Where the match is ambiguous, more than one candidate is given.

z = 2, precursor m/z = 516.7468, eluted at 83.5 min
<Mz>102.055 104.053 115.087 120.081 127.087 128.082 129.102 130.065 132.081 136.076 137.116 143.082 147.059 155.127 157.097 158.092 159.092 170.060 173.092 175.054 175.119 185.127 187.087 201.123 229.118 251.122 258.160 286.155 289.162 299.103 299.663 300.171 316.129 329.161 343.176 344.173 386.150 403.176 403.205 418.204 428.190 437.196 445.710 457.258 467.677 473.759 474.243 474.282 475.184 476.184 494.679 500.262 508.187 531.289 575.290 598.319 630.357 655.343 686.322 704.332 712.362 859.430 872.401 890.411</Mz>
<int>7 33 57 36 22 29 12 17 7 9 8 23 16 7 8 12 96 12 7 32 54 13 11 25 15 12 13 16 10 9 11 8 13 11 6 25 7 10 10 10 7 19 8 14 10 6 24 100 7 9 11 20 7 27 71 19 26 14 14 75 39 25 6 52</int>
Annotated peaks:
  175.12 y1 +R
  289.16 y2 +N
  403.21 y3 +N
  474.24 y4 +A
  575.29 y5 +T
  704.33 y6 +E
  890.41 y7 +W
  445.71 y7++
  143.08 b1 +(+43.01)-V
  329.16 b2 +W
  158.09 y1-NH3
  686.32 y6-H2O
  872.40 y7-H2O
  437.20 y7-NH3++
  115.09 a1
  173.09 internal TA
  316.13 internal WE
  102.06 E immonium
  159.09 W immonium
Sequence: (+43.01)-VWETANNR
How sure: 99%
Molecular formula: C43H65N15O15; Monoisotopic mass: 1031.4785 Da; Backbone bonds with an ion: 7 of 7; Protein's organism: Homo sapiens; Neutral mass: 1031.479 Da; Stretches of unproven order: none

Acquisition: The analysed material came from Homo sapiens. Recorded for this sample: material: cells; strain: 143B.TK- and its rho0 derivative (mixed); method: SILAC labelling, Q Exactive; silac mix: rho0 cells versus parental 143B.TK- cells. The enzyme used for digestion was trypsin. Fragmentation was carried out by HCD.